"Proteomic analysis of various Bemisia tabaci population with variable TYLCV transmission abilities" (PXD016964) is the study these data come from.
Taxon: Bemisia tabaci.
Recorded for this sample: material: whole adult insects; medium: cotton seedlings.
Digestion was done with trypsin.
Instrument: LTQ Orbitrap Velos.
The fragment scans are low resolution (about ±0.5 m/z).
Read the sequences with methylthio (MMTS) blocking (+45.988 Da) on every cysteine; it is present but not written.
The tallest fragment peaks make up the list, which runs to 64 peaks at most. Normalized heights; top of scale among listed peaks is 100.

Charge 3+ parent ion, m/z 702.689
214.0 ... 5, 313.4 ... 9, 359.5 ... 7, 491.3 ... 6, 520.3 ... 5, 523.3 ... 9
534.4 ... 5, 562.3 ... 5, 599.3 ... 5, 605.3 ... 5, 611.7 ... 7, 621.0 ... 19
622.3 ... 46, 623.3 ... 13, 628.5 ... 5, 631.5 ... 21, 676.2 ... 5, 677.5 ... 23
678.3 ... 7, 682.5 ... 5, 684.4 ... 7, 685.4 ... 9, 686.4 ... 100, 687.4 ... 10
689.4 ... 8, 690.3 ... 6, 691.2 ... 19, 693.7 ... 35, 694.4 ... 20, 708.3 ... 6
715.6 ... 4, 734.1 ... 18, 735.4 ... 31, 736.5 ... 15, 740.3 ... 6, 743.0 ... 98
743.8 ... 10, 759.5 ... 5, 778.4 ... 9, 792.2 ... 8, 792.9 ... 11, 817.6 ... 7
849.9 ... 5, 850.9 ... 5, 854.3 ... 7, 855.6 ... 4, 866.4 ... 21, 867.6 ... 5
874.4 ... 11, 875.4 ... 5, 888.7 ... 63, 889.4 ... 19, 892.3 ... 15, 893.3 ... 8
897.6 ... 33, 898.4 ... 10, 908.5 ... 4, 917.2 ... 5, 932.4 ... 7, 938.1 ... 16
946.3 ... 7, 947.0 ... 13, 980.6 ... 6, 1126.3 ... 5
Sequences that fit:
  VNVPLVLMNSFNTDADTQK [0.99]
Molecular formula: C91H148N24O31S; Observed mass: 2105.045 Da; Order not fixed by the main ion series: V1-N2, P4-L5, T13-D14, A15-K19
Fragment annotation: 686.4: y12^2+, 743.0: y13^2+, 622.3: b6, 897.6: y16^2+, 735.4: b7, 866.4: b8 or b16^2+, 621.0: y11^2+, 938.1: y17-H2O^2+, 736.5: b7 M+1, 892.3: y8, 623.3: b6 M+1, 947.0: y17^2+, 874.4: y8-H2O, 523.3: b5, 778.4: y7, 792.2: y14^2+, 893.3: y8 M+1, 611.7: y11-H2O^2+, 1126.3: y10, 214.0: b2, 605.3: b6-NH3, 534.4: b10^2+, 562.3: y5, 520.3: y9^2+